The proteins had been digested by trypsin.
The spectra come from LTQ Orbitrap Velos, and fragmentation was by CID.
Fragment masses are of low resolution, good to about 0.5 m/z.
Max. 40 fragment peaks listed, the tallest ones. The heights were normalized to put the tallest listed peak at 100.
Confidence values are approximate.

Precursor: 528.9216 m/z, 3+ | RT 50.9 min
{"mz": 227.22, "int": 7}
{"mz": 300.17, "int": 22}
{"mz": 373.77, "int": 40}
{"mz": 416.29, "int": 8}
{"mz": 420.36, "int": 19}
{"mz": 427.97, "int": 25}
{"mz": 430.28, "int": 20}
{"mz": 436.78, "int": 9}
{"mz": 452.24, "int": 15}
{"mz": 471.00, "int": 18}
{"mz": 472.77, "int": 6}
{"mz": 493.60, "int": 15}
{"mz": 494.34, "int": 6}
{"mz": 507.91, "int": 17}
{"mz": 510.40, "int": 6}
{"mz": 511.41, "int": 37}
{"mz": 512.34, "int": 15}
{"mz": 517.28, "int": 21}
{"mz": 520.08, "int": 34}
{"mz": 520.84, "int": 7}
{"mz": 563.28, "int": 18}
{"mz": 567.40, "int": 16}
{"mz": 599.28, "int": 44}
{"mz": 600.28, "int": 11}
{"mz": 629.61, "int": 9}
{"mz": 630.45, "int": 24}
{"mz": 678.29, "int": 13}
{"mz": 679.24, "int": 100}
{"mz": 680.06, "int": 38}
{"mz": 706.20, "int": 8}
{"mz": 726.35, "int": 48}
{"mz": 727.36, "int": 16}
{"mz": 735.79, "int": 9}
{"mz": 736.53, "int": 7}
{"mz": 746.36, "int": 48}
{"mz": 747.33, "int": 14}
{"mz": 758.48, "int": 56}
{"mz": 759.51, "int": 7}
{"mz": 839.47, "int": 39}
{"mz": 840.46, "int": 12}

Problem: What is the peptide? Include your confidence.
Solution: KGDYVYLFM[Oxidation]NYR
Match probability: 99%
Alternatives: none

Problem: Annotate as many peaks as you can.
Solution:
  452.24 y3
  599.28 y4
  300.17 y4++
  746.36 y5
  373.77 y5++
  430.28 y6++
  563.28 b5
  726.35 b6
  839.47 b7
  420.36 b7++
  567.40 b9++
  706.20 b11++
  600.28 y4 isotope
  727.36 b6 isotope
  747.33 y5 isotope
  840.46 b7 isotope

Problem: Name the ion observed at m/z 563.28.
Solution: m/z 563.28 represents b5, namely the first 5 residues (KGDYV), charge 1+.